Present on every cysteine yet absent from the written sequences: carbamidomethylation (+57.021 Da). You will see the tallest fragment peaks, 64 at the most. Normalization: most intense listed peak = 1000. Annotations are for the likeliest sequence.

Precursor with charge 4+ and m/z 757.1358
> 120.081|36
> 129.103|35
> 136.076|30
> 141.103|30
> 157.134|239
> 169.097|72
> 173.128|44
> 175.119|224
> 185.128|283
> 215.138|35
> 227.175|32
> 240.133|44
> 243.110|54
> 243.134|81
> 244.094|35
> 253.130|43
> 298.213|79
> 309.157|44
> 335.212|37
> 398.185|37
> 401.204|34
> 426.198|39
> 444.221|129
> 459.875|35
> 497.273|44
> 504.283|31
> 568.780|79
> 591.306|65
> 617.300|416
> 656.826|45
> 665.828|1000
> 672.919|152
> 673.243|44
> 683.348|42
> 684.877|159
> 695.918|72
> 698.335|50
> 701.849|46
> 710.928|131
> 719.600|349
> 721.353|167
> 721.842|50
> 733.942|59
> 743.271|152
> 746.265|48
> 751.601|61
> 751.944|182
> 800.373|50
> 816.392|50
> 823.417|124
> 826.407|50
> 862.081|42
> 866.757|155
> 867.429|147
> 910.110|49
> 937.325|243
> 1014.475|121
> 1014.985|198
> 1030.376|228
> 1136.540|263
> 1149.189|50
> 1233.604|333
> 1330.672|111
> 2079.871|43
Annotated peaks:
175.119 y1 +R
823.417 y7
1136.540 y10 +PTD
568.780 y10^2
1233.604 y11 +P
617.300 y11^2
1330.672 y12 +P
665.828 y12^2
444.221 y12^3
1014.475 y19^2
866.757 y24^3
185.128 b2 +AL
298.213 b3 +I
656.826 y12-H2O^2
721.353 y13-NH3^2
157.134 a2
215.138 IE-CO internal
227.175 LI internal
243.110 NQ internal
243.134 IE internal
244.094 DQ internal
1014.985 y19^2+i
Best hit: ALIESLNQKPQTAGDQPPPTDTTHATHR as its M+1 isotope
Match confidence: 0.90
Chemical formula: C128H206N40O45; Theoretical neutral mass: 3023.5061 Da; Protein match: DnaJ homolog subfamily B member 12 (DNAJB12, Q9NXW2); Location: 45-72; Neutral mass: 3024.514 Da (M+1 peak)

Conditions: Origin (species): Homo sapiens. Peptides were generated by digestion with trypsin. Frag. method: HCD.